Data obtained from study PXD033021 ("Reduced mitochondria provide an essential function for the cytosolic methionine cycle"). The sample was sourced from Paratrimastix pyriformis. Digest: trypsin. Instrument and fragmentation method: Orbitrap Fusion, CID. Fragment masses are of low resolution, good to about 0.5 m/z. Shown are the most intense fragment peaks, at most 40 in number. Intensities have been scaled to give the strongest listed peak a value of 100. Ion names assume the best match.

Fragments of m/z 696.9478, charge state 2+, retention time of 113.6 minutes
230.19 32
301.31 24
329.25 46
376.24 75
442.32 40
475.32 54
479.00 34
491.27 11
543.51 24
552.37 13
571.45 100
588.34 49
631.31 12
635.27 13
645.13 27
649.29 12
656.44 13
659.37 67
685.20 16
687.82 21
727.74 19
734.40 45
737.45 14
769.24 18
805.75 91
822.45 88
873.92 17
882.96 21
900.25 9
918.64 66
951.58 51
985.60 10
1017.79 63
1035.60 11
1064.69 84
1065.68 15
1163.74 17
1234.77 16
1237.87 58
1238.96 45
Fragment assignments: 301.31 (a1) | 329.25 (b1) | 376.24 (y1) | 442.32 (b2) | 475.32 (y2) | 543.51 (a3) | 571.45 (b3) | 588.34 (y3) | 659.37 (y4) | 687.82 (parent-H2O++) | 734.40 (b4) | 822.45 (y5) | 918.64 (b6) | 951.58 (y6) | 1017.79 (b7) | 1064.69 (y7) | 1065.68 (y7 iso1)
Best candidate: [+229.1629]-VLEYALVK[+229.1629], very high
Modified residues: a TMT 6/10/11-plex tag on the N-terminus and a TMT 6/10/11-plex tag on K8
Molecular formula: C61[13C]8H115N11[15N]2O16
Error: +1.2 ppm
Share of listed intensity explained: 63%
Backbone bonds with an ion: 7 of 7
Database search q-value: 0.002
Organism: Paratrimastix pyriformis
Measured neutral mass: 1391.881 Da
Specificity: one end was not made by the enzyme
Order not shown by the fragments: none